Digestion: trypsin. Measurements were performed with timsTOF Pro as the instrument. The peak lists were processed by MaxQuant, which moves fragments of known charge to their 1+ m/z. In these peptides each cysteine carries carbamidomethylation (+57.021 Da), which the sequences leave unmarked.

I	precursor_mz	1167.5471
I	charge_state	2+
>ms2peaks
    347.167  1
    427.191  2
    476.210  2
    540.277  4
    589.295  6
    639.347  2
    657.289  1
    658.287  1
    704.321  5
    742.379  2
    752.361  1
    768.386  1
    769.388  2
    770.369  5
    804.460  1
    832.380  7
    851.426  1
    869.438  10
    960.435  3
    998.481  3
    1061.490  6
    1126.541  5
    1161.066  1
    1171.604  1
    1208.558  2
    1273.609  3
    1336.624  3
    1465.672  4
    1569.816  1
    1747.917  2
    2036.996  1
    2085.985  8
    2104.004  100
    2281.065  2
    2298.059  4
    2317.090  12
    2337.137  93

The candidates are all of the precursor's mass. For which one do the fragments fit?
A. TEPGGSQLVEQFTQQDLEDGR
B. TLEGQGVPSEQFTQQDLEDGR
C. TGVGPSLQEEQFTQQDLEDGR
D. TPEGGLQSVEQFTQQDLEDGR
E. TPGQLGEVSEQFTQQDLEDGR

Answer A: TEPGGSQLVEQFTQQDLEDGR.

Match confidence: 99%
Assignments: y3 at 347.167; int. PGGSQ at 427.191; y4 at 476.210; int. PGGSQL at 540.277; y5 at 589.295; b7 at 657.289; y6 at 704.321; a8 at 742.379; b8-H2O at 752.361; b8 at 770.369; y7 at 832.380; b9-H2O at 851.426; b9 at 869.438; y8 at 960.435; b10 at 998.481; y9 at 1061.490; b11 at 1126.541; y10 at 1208.558; b12 at 1273.609; y11 at 1336.624; y12 at 1465.672; y19-H2O at 2085.985; y19 at 2104.004